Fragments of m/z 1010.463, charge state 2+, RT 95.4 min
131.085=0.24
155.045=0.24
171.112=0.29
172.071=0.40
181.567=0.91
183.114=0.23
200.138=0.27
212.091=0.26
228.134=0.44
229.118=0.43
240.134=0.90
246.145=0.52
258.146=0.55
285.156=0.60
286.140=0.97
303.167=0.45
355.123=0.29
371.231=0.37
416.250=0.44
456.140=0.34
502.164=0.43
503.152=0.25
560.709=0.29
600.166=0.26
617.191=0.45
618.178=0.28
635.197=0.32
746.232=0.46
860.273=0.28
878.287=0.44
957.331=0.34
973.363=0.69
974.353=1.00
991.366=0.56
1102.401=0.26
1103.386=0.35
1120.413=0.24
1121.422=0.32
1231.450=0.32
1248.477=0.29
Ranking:
1. ENEM(ox)DENLEQVSGIIGNL: 0.90
PTMs: oxidation on M4 | Chemical formula: C82H134N22O35S | Calculated mass: 2018.9103 Da | Explained intensity: 79% | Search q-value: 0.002 | Measured neutral mass: 2018.911 Da
Explained peaks:
mz,ion
171.11,internal-GI
172.07,internal-GN
228.13,y2-H2O
229.12,y2-NH3
240.13,internal-SGI-H2O
246.15,y2
258.15,internal-SGI
285.16,y3-H2O
286.14,y3-NH3
303.17,y3
355.12,b3-H2O
371.23,internal-SGII
416.25,y4
502.16,b4-H2O
617.19,b5-H2O
618.18,b5-NH3
635.20,b5
746.23,b6-H2O
860.27,b7-H2O
878.29,b7
973.36,b8-H2O
974.35,b8-NH3
991.37,b8
1102.40,b9-H2O
1103.39,b9-NH3
1120.41,b9
1121.42,b9 13C
1231.45,b10-NH3
1248.48,b10

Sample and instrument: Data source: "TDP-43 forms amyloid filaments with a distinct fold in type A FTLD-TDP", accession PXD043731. Organism(s): Homo sapiens. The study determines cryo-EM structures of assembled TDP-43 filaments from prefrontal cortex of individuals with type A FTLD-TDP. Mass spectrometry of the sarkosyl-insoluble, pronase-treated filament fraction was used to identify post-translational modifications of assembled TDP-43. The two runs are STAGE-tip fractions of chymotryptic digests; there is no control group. Enzyme used for proteolysis: chymotrypsin. Mass spectrometer: Orbitrap Eclipse. Fragmentation method: HCD.